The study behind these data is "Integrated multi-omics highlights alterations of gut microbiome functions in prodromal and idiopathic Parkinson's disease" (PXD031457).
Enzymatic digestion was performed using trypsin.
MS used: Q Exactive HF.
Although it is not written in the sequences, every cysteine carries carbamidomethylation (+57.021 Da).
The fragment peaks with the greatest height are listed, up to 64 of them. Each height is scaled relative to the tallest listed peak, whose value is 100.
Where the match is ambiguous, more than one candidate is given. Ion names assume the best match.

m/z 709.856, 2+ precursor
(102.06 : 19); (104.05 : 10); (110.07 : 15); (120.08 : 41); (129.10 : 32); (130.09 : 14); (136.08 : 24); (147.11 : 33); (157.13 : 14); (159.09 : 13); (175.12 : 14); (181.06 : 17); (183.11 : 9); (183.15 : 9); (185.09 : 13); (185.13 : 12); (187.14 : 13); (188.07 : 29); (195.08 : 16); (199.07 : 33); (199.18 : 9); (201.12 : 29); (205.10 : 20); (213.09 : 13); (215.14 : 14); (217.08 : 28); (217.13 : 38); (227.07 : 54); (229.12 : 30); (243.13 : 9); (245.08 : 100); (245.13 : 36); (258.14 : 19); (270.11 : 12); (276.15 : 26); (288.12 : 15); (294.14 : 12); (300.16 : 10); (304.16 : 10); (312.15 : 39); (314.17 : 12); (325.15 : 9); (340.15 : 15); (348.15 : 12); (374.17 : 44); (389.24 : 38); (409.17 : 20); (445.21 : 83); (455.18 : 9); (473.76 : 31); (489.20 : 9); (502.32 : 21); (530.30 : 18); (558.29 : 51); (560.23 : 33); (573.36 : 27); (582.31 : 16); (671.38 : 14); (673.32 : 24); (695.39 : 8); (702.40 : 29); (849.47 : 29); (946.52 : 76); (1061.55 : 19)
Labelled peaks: y1 at 147.11, y2 at 276.15, y3 at 389.24, y4 at 502.32, y5 at 573.36, y6 at 702.40, y7 at 849.47, y8 at 946.52, y8 2+ at 473.76, y9 at 1061.55, b2 at 245.08, y1-H2O at 129.10, y1-NH3 at 130.09, y2-H2O at 258.14, b2-H2O at 227.07, b3-H2O at 340.15, b4-H2O at 455.18, a1 at 102.06, a2 at 217.08, internal AI-CO at 157.13, internal DP-CO at 185.09, internal AI at 185.13, internal DI-CO at 201.12, internal DP at 213.09, internal IE-CO at 215.14, internal PF-CO at 217.13, internal DI at 229.12, internal IE at 243.13, internal PF at 245.13, internal EAI at 314.17, internal FEA at 348.15, internal PFE at 374.17, internal PFEA at 445.21, internal DPFE at 489.20, internal PFEAI at 558.29, Imm-F at 120.08
Possible identities: {"EDIDPFEAIIEK": "99%"}
Modifications: none
Molecular formula: C64H99N13O23
Observed mass: 1417.697 Da